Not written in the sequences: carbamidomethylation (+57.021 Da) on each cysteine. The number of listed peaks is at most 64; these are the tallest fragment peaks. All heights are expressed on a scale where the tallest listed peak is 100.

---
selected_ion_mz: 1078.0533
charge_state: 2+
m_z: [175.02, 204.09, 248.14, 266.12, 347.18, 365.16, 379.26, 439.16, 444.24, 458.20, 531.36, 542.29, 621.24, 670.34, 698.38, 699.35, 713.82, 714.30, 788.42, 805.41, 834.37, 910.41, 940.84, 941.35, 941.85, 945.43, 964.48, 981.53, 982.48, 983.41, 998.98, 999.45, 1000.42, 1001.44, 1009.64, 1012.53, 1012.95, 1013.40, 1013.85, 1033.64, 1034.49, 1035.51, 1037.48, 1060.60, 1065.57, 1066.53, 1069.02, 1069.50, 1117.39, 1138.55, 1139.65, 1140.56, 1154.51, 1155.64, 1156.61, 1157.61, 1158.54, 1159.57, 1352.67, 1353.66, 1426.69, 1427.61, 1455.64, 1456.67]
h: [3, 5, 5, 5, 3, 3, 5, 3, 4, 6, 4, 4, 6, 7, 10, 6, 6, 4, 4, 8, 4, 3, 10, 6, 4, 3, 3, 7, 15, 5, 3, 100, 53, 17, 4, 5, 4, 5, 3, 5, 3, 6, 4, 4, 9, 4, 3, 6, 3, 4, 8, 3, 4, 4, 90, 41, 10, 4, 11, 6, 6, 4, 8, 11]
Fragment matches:
y10-H2O 1035.51
b2 266.12
y18 2+ 1009.64
y8 788.42
y5 531.36
y11 1154.51
y4 444.24
prec-H2O 2+ 1069.02
b3 365.16
Proposed peptide: HKVYACE[Methyl]VTHQGLSSPVTK
ID confidence: 55%
Measured neutral mass: 2154.092 Da

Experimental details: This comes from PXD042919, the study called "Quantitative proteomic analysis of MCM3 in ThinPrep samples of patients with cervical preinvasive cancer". organism=Homo sapiens. Sample details: material: cervical cytology cells (ThinPrep liquid-based sample); method: Orbitrap Fusion, DDA. Digestion was done with trypsin. Fragment m/z values are accurate only to about 0.5.